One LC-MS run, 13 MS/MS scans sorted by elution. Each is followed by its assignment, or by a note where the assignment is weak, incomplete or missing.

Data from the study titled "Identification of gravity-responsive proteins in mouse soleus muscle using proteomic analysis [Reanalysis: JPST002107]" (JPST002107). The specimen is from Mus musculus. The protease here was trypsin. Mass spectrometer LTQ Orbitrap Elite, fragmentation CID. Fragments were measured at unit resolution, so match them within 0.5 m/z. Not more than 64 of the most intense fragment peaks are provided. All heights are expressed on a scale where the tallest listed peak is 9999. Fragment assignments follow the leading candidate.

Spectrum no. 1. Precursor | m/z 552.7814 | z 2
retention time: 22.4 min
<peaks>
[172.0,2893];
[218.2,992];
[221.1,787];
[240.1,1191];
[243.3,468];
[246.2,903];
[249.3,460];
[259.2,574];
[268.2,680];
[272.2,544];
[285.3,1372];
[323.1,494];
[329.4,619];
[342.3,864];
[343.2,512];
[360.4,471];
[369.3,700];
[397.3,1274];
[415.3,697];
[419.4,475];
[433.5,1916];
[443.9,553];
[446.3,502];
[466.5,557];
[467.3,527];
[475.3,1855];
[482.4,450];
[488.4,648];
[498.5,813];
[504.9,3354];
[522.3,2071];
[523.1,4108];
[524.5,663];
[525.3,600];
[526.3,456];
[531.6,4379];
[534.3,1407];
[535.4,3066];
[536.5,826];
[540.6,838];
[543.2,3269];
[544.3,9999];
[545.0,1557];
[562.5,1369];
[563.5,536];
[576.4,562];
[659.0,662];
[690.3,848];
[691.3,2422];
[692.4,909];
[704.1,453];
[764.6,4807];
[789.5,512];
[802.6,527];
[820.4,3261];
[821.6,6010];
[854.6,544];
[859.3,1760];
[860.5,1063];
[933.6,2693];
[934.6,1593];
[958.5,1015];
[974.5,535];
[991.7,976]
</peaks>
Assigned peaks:
| m/z | ion |
|---|---|
| 218.2 | y2 +AK |
| 433.5 | y4 +SK |
| 562.5 | y5 +E |
| 691.3 | y6 +E |
| 820.4 | y7 +E |
| 933.6 | y8 +L |
| 172.0 | b1 +(+43.01)-Q |
| 285.3 | b2 +L |
| 543.2 | b4 +EE |
| 958.5 | b8 |
| 329.4 | y3-NH3 |
| 415.3 | y4-H2O |
| 268.2 | b2-NH3 |
| 397.3 | b3-NH3 |
| 563.5 | y5 M+1 |
| 692.4 | y6 M+1 |
| 934.6 | y8 M+1 |
Top hit: (+43.01)-QLEEESKAK
Certainty: 85%
Not ruled out: something else [15%]
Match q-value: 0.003

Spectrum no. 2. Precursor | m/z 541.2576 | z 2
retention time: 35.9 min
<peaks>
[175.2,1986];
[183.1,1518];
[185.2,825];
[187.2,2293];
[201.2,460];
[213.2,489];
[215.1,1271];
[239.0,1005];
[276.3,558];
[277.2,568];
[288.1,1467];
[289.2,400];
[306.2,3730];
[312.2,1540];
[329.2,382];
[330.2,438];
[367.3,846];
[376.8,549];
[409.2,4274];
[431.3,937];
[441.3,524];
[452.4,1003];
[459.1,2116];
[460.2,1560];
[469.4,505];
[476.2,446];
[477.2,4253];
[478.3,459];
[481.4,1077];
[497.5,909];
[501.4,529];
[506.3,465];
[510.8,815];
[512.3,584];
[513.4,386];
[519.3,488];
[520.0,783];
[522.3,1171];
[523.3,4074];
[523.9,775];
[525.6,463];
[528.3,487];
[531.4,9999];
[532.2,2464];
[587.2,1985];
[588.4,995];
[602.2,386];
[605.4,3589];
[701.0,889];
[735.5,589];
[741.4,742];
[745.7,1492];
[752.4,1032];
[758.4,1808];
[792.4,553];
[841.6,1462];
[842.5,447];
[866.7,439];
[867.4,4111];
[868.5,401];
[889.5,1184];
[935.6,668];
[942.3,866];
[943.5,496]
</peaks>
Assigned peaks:
| m/z | ion |
|---|---|
| 175.2 | y1 +R |
| 306.2 | y2 +M |
| 605.4 | y4 +QK(+43.01) |
| 752.4 | y5 +F |
| 376.8 | y5 2+ |
| 441.3 | y6 2+ +E |
| 201.2 | b2 +EA |
| 330.2 | b3 +E |
| 735.5 | y5-NH3 |
| 183.1 | b2-H2O |
| 312.2 | b3-H2O |
| 758.4 | b6-H2O |
| 889.5 | b7-H2O |
| 477.2 | b4 or y3 |
Top hit: EAEFQK(+43.01)MR
Certainty: 90%
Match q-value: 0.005

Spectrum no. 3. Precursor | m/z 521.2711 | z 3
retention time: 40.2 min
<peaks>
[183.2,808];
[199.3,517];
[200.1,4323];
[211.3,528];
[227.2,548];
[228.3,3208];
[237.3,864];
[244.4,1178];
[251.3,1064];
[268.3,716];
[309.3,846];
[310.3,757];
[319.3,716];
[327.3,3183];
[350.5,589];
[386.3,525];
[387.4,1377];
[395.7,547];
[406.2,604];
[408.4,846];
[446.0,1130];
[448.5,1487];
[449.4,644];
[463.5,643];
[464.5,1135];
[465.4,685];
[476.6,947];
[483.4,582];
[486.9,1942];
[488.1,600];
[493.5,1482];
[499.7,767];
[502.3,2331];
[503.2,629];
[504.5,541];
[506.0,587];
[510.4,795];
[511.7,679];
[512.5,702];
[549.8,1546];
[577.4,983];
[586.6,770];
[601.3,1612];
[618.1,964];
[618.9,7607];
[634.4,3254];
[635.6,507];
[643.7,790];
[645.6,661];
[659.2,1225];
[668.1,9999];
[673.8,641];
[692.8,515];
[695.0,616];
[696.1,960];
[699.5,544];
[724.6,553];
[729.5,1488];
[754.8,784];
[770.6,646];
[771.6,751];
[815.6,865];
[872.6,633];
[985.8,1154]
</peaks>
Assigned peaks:
| m/z | ion |
|---|---|
| 319.3 | y2 +K(+57.02)D |
| 448.5 | y3 +E |
| 577.4 | y4 +E |
| 634.4 | y5 +G |
| 771.6 | y6 +H |
| 386.3 | y6 2+ |
| 872.6 | y7 +T |
| 668.1 | y11 2+ |
| 446.0 | y11 3+ |
| 724.6 | y12 2+ +L |
| 228.3 | b2 +NL |
| 327.3 | b3 +V |
| 464.5 | b4 +H |
| 659.2 | y11-H2O 2+ |
| 211.3 | b2-NH3 |
| 309.3 | b3-H2O |
| 387.4 | b7-H2O 2+ |
| 200.1 | a2 |
| 493.5 | y8 2+ or b9 2+ |
| 549.8 | y9 2+ or b10-NH3 2+ |
| 985.8 | b9 or y8 |
| 635.6 | y5 M+1 |
Top hit: NLVHIITHGEEK(+57.02)D
Certainty: 45%
Not ruled out: NLVHIITHGEEKD(+57.02) [10%]; NLVHIITHGEE(+57.02)KD [5%]; something else [40%]
The doubt is over which residue is modified.

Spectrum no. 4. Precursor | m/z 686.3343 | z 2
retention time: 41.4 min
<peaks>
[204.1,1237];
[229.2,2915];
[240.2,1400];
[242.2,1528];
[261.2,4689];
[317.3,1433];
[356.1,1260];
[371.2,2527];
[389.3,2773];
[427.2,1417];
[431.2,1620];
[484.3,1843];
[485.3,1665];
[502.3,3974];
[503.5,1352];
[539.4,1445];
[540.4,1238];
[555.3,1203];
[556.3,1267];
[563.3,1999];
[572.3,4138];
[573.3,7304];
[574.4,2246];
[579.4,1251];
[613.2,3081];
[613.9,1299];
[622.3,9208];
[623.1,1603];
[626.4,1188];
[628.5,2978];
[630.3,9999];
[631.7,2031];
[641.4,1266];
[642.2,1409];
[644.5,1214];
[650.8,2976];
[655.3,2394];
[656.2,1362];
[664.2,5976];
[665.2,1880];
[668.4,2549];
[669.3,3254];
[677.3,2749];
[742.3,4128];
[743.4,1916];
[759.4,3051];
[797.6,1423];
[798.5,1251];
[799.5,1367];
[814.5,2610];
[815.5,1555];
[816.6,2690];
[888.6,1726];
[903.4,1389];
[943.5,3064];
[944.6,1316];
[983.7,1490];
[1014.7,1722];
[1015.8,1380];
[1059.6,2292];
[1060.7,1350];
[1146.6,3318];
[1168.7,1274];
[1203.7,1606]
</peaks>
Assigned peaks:
| m/z | ion |
|---|---|
| 630.3 | y5 |
| 759.4 | y6 +E |
| 888.6 | y7 +E |
| 1059.6 | y9 +GN |
| 1146.6 | y10 +S |
| 622.3 | y11 2+ +P |
| 484.3 | b5 |
| 613.2 | b6 +E |
| 742.3 | b7 +E |
| 242.2 | y2-H2O |
| 677.3 | precursor-H2O 2+ |
| 743.4 | b7 M+1 |
| 1060.7 | y9 M+1 |
Top hit: (+57.02)-APSGNEEPC(+57.02)LLK
Certainty: 70%
Not ruled out: something else [30%]

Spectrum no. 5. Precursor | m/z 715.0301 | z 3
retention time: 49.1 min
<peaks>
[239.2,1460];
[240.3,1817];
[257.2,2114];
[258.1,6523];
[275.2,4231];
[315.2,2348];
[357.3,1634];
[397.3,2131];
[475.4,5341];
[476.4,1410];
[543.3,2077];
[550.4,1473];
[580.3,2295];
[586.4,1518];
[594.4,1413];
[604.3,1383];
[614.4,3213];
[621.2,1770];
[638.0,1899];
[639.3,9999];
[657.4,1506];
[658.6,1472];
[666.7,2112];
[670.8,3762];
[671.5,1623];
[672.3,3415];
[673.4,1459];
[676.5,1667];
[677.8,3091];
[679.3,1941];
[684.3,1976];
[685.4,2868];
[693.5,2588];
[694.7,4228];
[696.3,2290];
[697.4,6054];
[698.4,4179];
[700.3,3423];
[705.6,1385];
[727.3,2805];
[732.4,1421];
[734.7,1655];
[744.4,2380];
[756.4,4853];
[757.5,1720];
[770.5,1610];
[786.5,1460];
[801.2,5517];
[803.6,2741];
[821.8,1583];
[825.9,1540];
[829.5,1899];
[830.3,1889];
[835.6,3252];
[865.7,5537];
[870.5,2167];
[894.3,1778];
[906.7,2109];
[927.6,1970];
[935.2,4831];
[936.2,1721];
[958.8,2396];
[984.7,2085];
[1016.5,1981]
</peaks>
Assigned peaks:
| m/z | ion |
|---|---|
| 275.2 | y2 +QK |
| 475.4 | y4 +AE |
| 604.3 | y5 +E |
| 803.6 | y7 +QA |
| 580.3 | y10 2+ +RAE |
| 638.0 | y11 2+ +D |
| 694.7 | y12 2+ +L |
| 801.2 | y14 2+ +NV |
| 865.7 | y15 2+ +E |
| 543.3 | b4 |
| 657.4 | b5 +N |
| 756.4 | b6 +V |
| 984.7 | b8 +LD |
| 670.8 | b11 2+ +RAE |
| 770.5 | b13 2+ +QA |
| 870.5 | b15 2+ +EA |
| 935.2 | b16 2+ +E |
| 257.2 | y2-H2O |
| 586.4 | y5-H2O |
| 397.3 | b3-NH3 |
| 639.3 | b5-H2O |
| 258.1 | a2 |
| 476.4 | y4 M+1 |
| 757.5 | b6 M+1 |
Top hit: (+57.02)-LDKENVLDRAEQAEAEQK
Certainty: 60%
Not ruled out: LDK(+57.02)ENVLDRAEQAEAEQK [10%]; something else [30%]
The doubt is over which residue is modified.

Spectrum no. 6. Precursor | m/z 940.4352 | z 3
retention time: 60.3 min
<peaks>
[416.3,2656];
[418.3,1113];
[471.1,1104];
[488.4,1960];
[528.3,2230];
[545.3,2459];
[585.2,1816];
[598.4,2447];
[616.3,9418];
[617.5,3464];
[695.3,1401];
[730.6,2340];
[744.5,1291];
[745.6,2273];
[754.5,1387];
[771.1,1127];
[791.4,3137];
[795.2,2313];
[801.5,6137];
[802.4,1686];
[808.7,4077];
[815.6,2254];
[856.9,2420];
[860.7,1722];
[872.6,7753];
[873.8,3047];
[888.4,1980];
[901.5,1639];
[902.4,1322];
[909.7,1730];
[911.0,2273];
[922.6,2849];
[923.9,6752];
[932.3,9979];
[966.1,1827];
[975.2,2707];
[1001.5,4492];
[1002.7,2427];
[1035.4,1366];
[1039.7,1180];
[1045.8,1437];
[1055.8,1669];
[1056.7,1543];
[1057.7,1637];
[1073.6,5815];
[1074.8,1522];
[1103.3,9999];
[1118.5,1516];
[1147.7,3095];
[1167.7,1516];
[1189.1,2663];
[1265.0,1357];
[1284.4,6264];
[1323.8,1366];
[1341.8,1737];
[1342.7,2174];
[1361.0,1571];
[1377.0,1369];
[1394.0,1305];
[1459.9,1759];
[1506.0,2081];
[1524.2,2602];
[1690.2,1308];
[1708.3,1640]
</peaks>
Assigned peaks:
| m/z | ion |
|---|---|
| 416.3 | y3 +LQR |
| 545.3 | y4 +E |
| 616.3 | y5 +A |
| 801.5 | y6 +K(+57.02) |
| 872.6 | y7 +A |
| 1001.5 | y8 +E |
| 745.6 | y12 2+ |
| 1284.4 | y20 2+ |
| 1341.8 | y21 2+ +D |
| 754.5 | b6 |
| 730.6 | b11 2+ |
| 795.2 | b12 2+ +E |
| 598.4 | y5-H2O |
| 1342.7 | y11-H2O |
| 528.3 | b4 or y4-NH3 |
| 617.5 | y5 M+1 |
| 802.4 | y6 M+1 |
| 873.8 | y7 M+1 |
| 1002.7 | y8 M+1 |
Top hit: HDC(+57.02)DLLREQYEEETEAK(+57.02)AELQR
Certainty: 30%
Not ruled out: HDC(+57.02)DLLREQYEEETE(+57.02)AKAELQR [20%]; HDC(+57.02)DLLREQYEEE(+57.02)TEAKAELQR [15%]; something else [35%]
The doubt is over which residue is modified.

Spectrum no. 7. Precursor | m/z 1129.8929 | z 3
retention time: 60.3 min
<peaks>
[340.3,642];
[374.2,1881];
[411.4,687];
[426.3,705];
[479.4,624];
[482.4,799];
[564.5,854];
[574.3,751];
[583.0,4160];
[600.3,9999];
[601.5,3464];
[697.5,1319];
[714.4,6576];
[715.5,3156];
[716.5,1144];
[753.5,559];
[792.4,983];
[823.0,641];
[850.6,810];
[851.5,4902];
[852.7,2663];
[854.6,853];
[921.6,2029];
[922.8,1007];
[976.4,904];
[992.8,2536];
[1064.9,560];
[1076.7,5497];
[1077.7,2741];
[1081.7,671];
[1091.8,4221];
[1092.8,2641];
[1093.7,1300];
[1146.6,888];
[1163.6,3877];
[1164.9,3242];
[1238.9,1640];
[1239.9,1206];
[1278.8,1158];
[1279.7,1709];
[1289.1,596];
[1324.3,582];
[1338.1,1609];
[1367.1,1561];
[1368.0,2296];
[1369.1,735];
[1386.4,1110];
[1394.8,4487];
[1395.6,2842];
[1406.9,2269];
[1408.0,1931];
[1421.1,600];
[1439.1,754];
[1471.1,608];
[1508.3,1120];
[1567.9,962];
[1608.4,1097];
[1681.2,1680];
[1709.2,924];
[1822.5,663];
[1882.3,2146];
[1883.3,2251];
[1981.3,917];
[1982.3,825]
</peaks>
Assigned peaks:
| m/z | ion |
|---|---|
| 374.2 | y3 +QAR |
| 600.3 | y5 +PE |
| 714.4 | y6 +N |
| 851.5 | y7 +H |
| 1076.7 | y9 +PQ |
| 1163.6 | y10 +S |
| 1278.8 | y11 +D |
| 1406.9 | y12 +Q |
| 753.5 | y13 2+ +V |
| 854.6 | y15 2+ +SD |
| 823.0 | y22 3+ |
| 850.6 | b8 |
| 921.6 | b9 +A |
| 992.8 | b10 +A |
| 1091.8 | b11 +V |
| 1238.9 | b12 +F |
| 1367.1 | b13 +Q |
| 1882.3 | b18 |
| 1981.3 | b19 +V |
| 697.5 | y6-NH3 |
| 1146.6 | y10-NH3 |
| 601.5 | y5 M+1 |
| 715.5 | y6 M+1 |
| 852.7 | y7 M+1 |
| 922.8 | b9 M+1 |
| 1077.7 | y9 M+1 |
| 1092.8 | b11 M+1 |
| 1239.9 | b12 M+1 |
| 1408.0 | y12 M+1 |
| 1883.3 | b18 M+1 |
| 1982.3 | b19 M+1 |
Top hit: RLLGPQNAAAVFQAQNSDVQDSPQHNPEQAR via the M+1 peak
Certainty: 35%
Not ruled out: RLLGPQNAAAVFQAQN(+0.98)SDVQDSPQHNPEQAR [35%]; RLLGPQNAAAVFQ(+0.98)AQNSDVQDSPQHNPEQAR [10%]; RLLGPQNAAAVFQAQ(+0.98)NSDVQDSPQHNPEQAR [5%]; something else [15%]

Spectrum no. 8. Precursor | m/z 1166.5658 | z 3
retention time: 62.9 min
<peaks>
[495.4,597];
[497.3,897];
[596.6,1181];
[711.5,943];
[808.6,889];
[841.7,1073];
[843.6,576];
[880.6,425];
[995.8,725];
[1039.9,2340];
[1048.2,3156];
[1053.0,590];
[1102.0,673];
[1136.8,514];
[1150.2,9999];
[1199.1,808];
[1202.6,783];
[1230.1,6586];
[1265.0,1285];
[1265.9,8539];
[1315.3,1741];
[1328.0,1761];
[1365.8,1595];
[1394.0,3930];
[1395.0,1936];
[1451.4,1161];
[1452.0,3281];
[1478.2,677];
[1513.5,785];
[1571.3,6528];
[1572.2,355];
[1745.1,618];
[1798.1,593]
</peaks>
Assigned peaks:
| m/z | ion |
|---|---|
| 1328.0 | y12 |
| 1102.0 | y19 2+ |
| 1150.2 | y20 2+ +P |
| 1230.1 | y21 2+ +C(+57.02) |
| 1265.9 | y22 2+ +A |
| 1315.3 | y23 2+ +V |
| 1365.8 | y24 2+ +T |
| 1394.0 | y25 2+ +G |
| 1452.0 | y26 2+ +D |
| 1571.3 | y29 2+ +PAA |
| 1048.2 | y29 3+ |
| 596.6 | b7 |
| 711.5 | b8 +D |
| 1039.9 | b12 |
| 841.7 | y15 2+ or a10 |
Top hit: VAGEPAADGTVAC(+57.02)PC(+57.02)C(+57.02)Q(+0.98)APTRPQALSTNLQLSR
Certainty: 20%
Not ruled out: VAGEPAADGTVAC(+57.02)PC(+57.02)C(+57.02)QAPTRPQALSTN(+0.98)LQLSR [10%]; something else [70%]
The doubt is over which residue is modified.

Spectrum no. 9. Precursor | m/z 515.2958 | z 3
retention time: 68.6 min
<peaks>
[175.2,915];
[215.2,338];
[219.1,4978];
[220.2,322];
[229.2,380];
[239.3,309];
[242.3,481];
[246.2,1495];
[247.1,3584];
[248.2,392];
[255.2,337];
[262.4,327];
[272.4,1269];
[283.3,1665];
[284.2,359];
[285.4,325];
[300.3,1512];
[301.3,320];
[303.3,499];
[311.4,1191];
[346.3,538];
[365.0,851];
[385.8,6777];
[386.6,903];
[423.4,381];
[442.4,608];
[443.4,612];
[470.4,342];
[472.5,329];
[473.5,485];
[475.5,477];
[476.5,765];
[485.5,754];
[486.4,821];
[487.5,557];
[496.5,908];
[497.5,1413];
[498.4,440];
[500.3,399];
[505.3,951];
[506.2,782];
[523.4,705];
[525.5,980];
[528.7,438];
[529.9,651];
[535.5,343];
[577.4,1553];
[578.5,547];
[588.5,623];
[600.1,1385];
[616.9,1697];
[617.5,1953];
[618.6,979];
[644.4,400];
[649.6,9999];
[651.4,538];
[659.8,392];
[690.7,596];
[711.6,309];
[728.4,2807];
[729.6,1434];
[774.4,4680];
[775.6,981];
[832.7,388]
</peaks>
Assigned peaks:
| m/z | ion |
|---|---|
| 246.2 | y2 +VK |
| 385.8 | y6 2+ |
| 443.4 | y7 2+ +D |
| 535.5 | y9 2+ +LA |
| 600.1 | y10 2+ +E |
| 649.6 | y11 2+ +V |
| 247.1 | b2 +FV |
| 346.3 | b3 +V |
| 588.5 | b5 +EL |
| 774.4 | b7 +AD |
| 219.1 | a2 |
| 775.6 | b7 M+1 |
Top hit: FVVELADPK(+57.02)LEVK
Certainty: 60%
Not ruled out: FVVELADPKLE(+57.02)VK [10%]; something else [30%]
The doubt is over which residue is modified.

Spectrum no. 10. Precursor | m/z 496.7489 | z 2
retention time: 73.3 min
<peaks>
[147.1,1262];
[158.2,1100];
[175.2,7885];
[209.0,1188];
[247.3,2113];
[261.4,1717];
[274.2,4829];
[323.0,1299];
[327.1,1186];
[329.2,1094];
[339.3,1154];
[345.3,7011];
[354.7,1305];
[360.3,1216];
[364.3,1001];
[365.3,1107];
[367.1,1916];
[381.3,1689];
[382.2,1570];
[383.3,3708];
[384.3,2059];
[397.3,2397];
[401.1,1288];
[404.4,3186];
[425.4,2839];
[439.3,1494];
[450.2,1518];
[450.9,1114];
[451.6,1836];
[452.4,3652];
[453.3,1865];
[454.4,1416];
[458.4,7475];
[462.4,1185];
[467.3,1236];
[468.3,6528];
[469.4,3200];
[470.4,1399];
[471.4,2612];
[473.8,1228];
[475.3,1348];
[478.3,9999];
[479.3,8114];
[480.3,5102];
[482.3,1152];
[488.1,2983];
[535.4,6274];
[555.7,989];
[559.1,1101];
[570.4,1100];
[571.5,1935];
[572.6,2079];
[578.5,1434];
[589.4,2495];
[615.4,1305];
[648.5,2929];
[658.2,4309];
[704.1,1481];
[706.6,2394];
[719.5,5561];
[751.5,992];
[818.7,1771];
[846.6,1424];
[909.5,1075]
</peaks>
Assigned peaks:
| m/z | ion |
|---|---|
| 404.4 | y3 +QEK |
| 535.4 | y4 +M |
| 648.5 | y5 +L |
| 719.5 | y6 +A |
| 360.3 | y6 2+ |
| 818.7 | y7 +V |
| 175.2 | b1 +(+43.01)-M |
| 274.2 | b2 +V |
| 345.3 | b3 +A |
| 458.4 | b4 +L |
| 589.4 | b5 +M |
| 846.6 | b7 +QE |
| 571.5 | b5-H2O |
| 147.1 | a1 or y1 |
| 488.1 | precursor-H2O 2+ |
Top hit: (+43.01)-MVALMQEK
Certainty: 70%
Not ruled out: something else [30%]

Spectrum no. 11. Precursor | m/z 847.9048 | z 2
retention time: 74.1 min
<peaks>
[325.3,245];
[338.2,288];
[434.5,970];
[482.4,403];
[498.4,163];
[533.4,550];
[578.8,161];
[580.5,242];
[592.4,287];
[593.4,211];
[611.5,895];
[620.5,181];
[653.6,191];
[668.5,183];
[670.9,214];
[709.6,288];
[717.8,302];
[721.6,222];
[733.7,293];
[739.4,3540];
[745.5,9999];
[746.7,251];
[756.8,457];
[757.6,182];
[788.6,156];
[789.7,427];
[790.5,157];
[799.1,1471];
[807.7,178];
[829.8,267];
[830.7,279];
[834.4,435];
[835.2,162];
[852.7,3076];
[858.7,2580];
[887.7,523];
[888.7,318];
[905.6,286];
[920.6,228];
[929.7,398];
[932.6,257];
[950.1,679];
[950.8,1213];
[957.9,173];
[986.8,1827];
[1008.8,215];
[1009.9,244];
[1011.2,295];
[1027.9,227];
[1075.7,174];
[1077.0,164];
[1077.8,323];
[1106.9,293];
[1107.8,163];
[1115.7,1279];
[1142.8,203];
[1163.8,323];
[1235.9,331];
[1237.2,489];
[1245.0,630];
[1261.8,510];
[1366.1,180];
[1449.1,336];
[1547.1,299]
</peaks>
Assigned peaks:
| m/z | ion |
|---|---|
| 434.5 | y4 |
| 533.4 | y5 +V |
| 745.5 | y7 +PD |
| 858.7 | y8 +L |
| 929.7 | y9 +A |
| 986.8 | y10 +G |
| 1115.7 | y11 +E |
| 338.2 | b3 +GIS(+79.97) |
| 580.5 | b5 +LE |
| 709.6 | b6 +E |
| 950.8 | b9 +GAL |
| 1261.8 | b12 +PDV |
| 482.4 | b5-H3PO4 |
| 611.5 | b6-H3PO4 |
| 668.5 | b7-H3PO4 |
| 739.4 | b8-H3PO4 |
| 852.7 | b9-H3PO4 |
| 932.6 | b9-H2O |
| 1163.8 | b12-H3PO4 |
| 799.1 | precursor-H3PO4 2+ |
| 746.7 | y7 M+1 |
Top hit: GIS(+79.97)LEEGALPDVSATR
Certainty: 90%

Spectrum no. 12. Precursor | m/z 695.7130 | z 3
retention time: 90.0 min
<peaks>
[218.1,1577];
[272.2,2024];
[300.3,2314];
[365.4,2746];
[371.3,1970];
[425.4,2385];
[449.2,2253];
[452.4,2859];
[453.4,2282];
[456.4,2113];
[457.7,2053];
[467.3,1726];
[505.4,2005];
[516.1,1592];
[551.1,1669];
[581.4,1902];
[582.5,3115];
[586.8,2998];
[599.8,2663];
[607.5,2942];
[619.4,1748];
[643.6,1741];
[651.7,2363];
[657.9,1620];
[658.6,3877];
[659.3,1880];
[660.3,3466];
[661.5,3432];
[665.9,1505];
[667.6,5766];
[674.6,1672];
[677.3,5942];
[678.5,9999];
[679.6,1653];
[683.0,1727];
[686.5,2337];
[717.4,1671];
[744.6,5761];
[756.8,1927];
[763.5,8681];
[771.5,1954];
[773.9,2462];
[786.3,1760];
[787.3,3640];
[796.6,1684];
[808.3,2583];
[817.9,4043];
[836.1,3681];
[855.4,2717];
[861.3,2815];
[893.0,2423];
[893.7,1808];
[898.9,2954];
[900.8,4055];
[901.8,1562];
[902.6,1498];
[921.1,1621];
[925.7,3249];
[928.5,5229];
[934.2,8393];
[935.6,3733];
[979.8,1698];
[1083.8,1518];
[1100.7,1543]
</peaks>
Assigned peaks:
| m/z | ion |
|---|---|
| 365.4 | y3 +FAK |
| 744.6 | y6 +HLE |
| 657.9 | y11 2+ |
| 928.5 | y15 2+ |
| 619.4 | y15 3+ |
| 771.5 | b6 |
| 796.6 | b13 2+ |
| 861.3 | b14 2+ +E |
| 925.7 | b15-H2O 2+ |
| 551.1 | y9 2+ or b9 2+ |
| 607.5 | y5 or y10 2+ |
| 1100.7 | y9 or b9 |
Top hit: TEK(+57.02)LLETIDQLHLEFAK
Certainty: 30%
Not ruled out: (+57.02)-TEKLLETIDQLHLEFAK [20%]; TEKLLE(+57.02)TIDQLHLEFAK [10%]; something else [40%]
The doubt is over which residue is modified.

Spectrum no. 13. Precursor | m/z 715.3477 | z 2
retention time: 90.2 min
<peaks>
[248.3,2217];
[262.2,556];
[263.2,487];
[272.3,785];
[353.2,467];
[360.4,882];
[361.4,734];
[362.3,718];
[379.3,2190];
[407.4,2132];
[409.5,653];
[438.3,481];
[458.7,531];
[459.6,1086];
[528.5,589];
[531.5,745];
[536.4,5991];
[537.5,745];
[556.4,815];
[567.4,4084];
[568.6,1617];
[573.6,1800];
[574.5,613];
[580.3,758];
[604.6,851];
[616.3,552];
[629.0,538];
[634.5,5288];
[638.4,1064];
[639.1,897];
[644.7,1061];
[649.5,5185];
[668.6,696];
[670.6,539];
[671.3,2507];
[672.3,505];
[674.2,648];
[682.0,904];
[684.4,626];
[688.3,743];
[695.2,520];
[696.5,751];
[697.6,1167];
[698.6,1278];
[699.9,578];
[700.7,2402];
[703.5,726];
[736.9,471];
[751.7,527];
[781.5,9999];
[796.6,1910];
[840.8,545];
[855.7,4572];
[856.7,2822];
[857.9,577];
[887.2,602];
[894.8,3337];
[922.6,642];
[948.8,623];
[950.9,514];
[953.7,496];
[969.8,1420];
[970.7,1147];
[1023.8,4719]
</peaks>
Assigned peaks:
| m/z | ion |
|---|---|
| 537.5 | y4 |
| 634.5 | y5 +P |
| 781.5 | y6 +F |
| 894.8 | y7 +I |
| 1023.8 | y8 +E |
| 407.4 | b2 +(+57.02)-YW |
| 536.4 | b3 +E |
| 649.5 | b4 +I |
| 796.6 | b5 +F |
| 379.3 | a2 |
Top hit: (+57.02)-YWEIFPNTFR
Certainty: 75%
Not ruled out: something else [25%]